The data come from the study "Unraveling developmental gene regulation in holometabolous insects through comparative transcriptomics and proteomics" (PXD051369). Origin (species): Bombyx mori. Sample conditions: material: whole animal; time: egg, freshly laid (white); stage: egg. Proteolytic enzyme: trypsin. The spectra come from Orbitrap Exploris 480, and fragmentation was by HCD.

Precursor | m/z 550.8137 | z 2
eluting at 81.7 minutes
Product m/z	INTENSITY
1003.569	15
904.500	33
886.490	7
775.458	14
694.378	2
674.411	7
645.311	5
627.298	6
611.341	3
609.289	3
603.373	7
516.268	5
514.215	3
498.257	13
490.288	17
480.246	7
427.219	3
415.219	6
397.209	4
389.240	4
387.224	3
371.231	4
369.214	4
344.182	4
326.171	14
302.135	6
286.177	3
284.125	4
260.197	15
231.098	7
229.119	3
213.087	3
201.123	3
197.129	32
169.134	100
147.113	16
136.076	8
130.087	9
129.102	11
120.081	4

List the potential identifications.
* PVETAITEIK, probability 99%

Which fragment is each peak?
y1-18 129.102, y1-17 130.087, y1 147.113, a2 169.134, b2 197.129, int. VE-28 201.123, int. ET-18 213.087, int. VE 229.119, int. ET 231.098, y2 260.197, int. ETA-18 284.125, int. TAI 286.177, int. ETA 302.135, b3 326.171, int. ITE 344.182, y3-18 371.231, int. TAIT 387.224, y3 389.240, int. ETAI 415.219, b4 427.219, b5-18 480.246, y4 490.288, b5 498.257, y5 603.373, b6 611.341, y6 674.411, b7-18 694.378, y7 775.458, y8-18 886.490, y8 904.500, y9 1003.569

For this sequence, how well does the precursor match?
Referenced to the computed m/z of 550.8135, the error is +0.3 ppm.

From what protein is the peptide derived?
Perilipin (692833, Q2F665), residues 308 to 317.